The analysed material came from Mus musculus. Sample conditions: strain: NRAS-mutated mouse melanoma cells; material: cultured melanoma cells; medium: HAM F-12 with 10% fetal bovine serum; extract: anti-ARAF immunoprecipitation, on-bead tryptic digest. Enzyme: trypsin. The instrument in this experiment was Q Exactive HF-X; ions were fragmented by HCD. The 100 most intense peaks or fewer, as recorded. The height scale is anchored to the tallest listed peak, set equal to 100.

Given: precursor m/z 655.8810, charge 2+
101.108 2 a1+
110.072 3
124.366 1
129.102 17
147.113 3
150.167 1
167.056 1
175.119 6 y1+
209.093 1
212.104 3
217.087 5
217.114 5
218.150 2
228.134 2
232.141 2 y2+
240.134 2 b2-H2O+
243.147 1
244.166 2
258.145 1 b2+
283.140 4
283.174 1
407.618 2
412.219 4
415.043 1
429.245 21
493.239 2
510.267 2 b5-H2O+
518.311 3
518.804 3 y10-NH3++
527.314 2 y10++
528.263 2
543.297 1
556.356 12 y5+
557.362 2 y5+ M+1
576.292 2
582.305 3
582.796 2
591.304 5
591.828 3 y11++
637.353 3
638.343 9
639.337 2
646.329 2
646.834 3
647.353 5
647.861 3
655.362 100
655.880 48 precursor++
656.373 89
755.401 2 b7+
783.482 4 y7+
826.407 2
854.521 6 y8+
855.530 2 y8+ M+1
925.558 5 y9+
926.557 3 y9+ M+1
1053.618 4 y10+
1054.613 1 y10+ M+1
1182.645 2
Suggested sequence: KEQAAQVPVKGR
Est. probability: 99%
Modified residues: none
Elemental formula: C56H99N19O17
Error: +0.6 ppm
Intensity explained: 26%
Backbone bonds with an ion: 8 of 11
From protein: Protein PRRC2B (Prrc2b, Q7TPM1)
Species: Mus musculus
Measured neutral mass: 1309.747 Da